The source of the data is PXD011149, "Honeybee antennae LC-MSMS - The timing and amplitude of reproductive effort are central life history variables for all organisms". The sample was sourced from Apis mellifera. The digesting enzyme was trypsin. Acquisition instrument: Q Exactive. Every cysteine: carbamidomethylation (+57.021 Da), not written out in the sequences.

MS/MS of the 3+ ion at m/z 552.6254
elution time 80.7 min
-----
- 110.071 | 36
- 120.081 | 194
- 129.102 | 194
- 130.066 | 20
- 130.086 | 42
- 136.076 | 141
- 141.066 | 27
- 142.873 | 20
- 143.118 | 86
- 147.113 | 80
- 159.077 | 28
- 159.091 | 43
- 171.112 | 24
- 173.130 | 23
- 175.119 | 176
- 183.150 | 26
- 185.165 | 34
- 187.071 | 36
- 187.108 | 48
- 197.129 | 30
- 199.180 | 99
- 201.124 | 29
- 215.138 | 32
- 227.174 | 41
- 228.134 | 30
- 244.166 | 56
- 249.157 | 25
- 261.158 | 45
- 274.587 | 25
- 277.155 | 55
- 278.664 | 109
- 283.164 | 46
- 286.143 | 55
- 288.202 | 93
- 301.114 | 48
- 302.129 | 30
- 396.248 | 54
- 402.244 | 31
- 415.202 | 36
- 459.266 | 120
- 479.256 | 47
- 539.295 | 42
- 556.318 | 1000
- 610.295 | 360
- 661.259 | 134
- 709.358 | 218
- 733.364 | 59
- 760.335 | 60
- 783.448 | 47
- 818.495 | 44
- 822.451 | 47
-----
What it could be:
- SPMVMDVLNIPGVQR [99%]
Modified residues: none
Chemical formula: C71H122N20O21S2
Theoretical neutral mass: 1654.8535 Da
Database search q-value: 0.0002
Taxon: Apis mellifera
Measured neutral mass: 1654.854 Da
Order not shown by the fragments: S1-V4, M5-D6, N9-I10, V13-Q14
Labelled peaks:
  556.32 y5
  175.12 y1
  661.26 b6
  459.27 y4
  278.66 y5++
  760.34 b7
  783.45 y7
  539.30 y5-NH3
  415.20 b4
  402.24 y3